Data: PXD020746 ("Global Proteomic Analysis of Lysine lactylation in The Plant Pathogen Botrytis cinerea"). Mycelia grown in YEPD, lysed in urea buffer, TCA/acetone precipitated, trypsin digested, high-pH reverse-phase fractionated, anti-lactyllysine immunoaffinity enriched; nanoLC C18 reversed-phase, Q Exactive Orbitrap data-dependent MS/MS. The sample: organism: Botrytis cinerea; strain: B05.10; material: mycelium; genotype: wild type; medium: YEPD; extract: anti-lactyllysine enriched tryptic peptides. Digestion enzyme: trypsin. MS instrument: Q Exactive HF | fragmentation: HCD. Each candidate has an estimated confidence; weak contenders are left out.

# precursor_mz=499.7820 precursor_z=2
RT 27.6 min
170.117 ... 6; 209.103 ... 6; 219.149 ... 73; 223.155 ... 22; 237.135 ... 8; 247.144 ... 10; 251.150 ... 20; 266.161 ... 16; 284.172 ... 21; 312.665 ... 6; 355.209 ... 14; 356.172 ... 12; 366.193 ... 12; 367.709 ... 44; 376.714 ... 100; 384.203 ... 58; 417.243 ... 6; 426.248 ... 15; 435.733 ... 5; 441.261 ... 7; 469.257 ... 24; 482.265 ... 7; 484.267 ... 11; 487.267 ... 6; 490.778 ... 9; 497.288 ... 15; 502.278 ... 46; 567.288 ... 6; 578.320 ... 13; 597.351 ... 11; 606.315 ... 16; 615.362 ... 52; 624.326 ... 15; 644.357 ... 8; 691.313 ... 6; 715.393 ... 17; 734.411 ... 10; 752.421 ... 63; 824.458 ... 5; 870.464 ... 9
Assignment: FVHIFAHK
Chance of being right: 99%
Modified residues: none; Theoretical neutral mass: 997.5498 Da; Precursor mass error: -0.3 ppm; Cleavages seen: 6 of 7; Precursor neutral mass: 997.549 Da; Termini: one end was not made by the enzyme; Residues whose order the peaks leave open: H7-K8
Explained peaks: int. AH 209.10; a2 219.15; int. HI-CO 223.16; int. VH 237.14; b2 247.14; int. HI 251.15; y2-H2O 266.16; y2 284.17; y3 355.21; int. FAH 356.17; b3-H2O 366.19; y6++ 376.71; b3 384.20; y7++ 426.25; int. HIFA 469.26; y4-H2O 484.27; precursor-H2O++ 490.78; b4 497.29; y4 502.28; y5 615.36; b5 644.36; b6 715.39; y6 752.42